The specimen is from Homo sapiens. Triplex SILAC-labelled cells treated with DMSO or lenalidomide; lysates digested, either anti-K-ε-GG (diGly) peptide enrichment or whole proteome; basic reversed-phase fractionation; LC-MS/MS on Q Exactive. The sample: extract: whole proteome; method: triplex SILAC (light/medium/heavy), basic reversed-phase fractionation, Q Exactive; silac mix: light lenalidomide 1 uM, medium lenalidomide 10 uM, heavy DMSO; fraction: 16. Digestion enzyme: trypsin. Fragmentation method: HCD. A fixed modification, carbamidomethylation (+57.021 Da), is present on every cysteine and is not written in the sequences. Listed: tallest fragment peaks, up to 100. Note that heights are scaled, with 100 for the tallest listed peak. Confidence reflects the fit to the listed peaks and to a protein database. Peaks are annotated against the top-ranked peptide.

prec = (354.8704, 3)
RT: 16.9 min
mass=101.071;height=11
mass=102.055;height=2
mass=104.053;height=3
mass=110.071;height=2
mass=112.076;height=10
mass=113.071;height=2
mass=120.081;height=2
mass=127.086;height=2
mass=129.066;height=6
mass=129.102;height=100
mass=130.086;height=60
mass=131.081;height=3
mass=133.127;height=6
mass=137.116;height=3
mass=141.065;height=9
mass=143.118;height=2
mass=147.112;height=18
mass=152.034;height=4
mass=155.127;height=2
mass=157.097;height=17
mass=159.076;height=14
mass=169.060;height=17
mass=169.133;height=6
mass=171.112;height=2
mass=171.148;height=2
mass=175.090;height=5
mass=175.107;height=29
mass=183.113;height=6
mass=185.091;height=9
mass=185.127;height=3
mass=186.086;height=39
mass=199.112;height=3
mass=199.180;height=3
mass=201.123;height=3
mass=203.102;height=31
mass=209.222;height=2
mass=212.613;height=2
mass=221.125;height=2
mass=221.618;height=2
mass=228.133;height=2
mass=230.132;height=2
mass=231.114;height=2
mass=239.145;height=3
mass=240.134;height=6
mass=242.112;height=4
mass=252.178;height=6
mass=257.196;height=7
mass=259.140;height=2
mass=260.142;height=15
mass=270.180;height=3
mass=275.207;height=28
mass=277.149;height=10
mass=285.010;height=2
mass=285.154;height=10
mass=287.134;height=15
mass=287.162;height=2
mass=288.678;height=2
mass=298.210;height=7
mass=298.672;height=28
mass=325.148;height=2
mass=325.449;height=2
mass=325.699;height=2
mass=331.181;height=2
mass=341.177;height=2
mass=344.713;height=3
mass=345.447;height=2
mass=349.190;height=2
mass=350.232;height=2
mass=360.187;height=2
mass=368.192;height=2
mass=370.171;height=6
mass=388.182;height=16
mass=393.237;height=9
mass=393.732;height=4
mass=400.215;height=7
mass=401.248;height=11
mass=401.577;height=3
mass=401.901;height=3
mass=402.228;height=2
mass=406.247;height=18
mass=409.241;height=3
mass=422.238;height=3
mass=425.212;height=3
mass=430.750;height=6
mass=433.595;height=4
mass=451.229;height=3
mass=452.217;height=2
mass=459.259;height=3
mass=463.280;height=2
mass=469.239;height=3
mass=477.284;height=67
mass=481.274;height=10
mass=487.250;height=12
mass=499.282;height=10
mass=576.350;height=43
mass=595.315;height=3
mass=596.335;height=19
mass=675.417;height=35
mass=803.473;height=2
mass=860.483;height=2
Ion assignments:
147.112 → y1
275.207 → y2
406.247 → y3
477.284 → y4
239.145 → y4(2+)
576.350 → y5
288.678 → y5(2+)
675.417 → y6
803.473 → y7
430.750 → y8(2+)
481.274 → y9(2+)
203.102 → b2
388.182 → b4
487.250 → b5
129.102 → y1-18
130.086 → y1-17
257.196 → y2-18
393.732 → y7-17(2+)
422.238 → y8-17(2+)
185.091 → b2-18
242.112 → b3-18
370.171 → b4-18
469.239 → b5-18
175.107 → a2
360.187 → a4
349.190 → parent-17(3+)
131.081 → int(TG-28)
141.065 → int(TG-18)
143.118 → int(VA-28)
159.076 → int(TG)
171.112 → int(VA)
186.086 → int(GQ)
228.133 → int(QV)
260.142 → int(MK)
270.180 → int(VVA)
285.154 → int(GQV)
287.134 → int(TGQ)
101.071 → immonium Q
104.053 → immonium M
Likeliest peptide: TTGQVVAMKK
Conf.: 0.99
Mods: none; Theoretical neutral mass: 1061.5903 Da; Explained intensity: 69%; Source protein: Cyclin-dependent kinase 1 (CDK1, P06493); Position in protein: 25-34; Protein's organism: Homo sapiens; Order taken from the database: none